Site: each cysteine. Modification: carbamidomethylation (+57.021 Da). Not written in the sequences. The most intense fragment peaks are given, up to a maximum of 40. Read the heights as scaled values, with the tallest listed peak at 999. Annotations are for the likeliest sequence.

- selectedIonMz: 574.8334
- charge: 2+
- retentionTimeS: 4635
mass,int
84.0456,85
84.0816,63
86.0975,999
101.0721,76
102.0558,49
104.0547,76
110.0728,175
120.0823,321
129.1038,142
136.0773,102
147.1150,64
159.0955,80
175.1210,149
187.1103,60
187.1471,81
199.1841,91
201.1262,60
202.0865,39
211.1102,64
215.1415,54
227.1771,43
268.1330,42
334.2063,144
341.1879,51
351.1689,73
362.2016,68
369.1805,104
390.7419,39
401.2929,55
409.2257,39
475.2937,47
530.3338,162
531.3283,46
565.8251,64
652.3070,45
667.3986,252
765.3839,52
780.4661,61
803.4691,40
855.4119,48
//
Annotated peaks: no assignments
Potential peptides: no reliable match

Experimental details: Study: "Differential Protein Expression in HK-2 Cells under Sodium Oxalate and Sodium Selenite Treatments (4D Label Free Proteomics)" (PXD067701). Sample: Homo sapiens. Sample details: strain: HK-2; material: cells. Digestion: trypsin. Which instrument and fragmentation? Q Exactive and HCD.